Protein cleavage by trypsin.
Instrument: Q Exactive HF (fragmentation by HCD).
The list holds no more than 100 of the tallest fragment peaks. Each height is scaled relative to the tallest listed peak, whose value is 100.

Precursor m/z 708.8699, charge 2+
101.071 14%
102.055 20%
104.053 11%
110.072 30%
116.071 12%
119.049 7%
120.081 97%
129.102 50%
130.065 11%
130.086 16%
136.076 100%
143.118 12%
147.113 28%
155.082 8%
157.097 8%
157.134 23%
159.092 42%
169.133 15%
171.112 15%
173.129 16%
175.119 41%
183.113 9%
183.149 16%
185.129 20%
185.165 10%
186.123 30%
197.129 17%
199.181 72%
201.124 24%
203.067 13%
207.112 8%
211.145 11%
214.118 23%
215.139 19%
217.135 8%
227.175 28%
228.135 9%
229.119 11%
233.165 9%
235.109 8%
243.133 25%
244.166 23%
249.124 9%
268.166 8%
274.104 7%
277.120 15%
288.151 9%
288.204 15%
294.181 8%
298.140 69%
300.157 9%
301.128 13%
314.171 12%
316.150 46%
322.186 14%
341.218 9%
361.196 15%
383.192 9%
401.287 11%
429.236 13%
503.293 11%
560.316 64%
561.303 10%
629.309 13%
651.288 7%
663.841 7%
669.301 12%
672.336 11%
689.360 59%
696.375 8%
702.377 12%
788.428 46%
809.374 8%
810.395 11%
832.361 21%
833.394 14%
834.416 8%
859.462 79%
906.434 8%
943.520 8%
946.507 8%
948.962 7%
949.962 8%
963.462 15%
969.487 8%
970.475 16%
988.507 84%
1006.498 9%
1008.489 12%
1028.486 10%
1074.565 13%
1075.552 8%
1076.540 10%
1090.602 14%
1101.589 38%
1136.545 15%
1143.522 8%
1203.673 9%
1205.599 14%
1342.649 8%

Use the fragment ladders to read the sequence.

The neutral mass calculated from the precursor m/z 708.8699 and charge 2+ is 1415.725 Da.

y ions in order from the C-terminus, measured from water plus a proton (19.018):
y1 175.119: +156.101 = R
y? 503.293: +328.174 = residues left unassigned
y? 560.316: +57.023 = G
y? 689.360: +129.044 = E
y? 788.428: +99.068 = V
y? 859.462: +71.034 = A
y? 988.507: +129.045 = E
y? 1101.589: +113.082 = L/I
Gap between the last y ion and the whole peptide (MH+): 315.14 = residues left unassigned

Take a proton (1.007) as the start and read the b series from the N-terminus:
b2 203.067: +202.060 = a gap that may be A + M, or C + V, or D + S (this step gives no order)
b3 316.150: +113.083 = L/I
b4 429.236: +113.086 = L/I
b6 629.309: +200.073 = a gap that may be A + E, or C + P (this step gives no order)

So far the sequence reads <202.060>LLEAVEG<328.174>R, with masses in place of the unread parts. Each L may be isoleucine.

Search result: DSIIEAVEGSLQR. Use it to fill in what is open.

202.060: DS, 202.059 by calculation
328.174: SLQ, 328.175 by calculation
The whole peptide comes to 1415.726 Da, against 1415.725 measured.

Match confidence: 99%
Assignments: 101.071 is Imm-Q; 102.055 is Imm-E; 175.119 is y1; 203.067 is b2; 274.104 is internal EGS; 298.140 is b3-H2O; 300.157 is internal EAV; 314.171 is internal IEA; 316.150 is b3; 429.236 is b4; 503.293 is y4; 560.316 is y5; 629.309 is b6; 672.336 is y6-NH3; 689.360 is y6; 788.428 is y7; 859.462 is y8; 988.507 is y9; 1101.589 is y10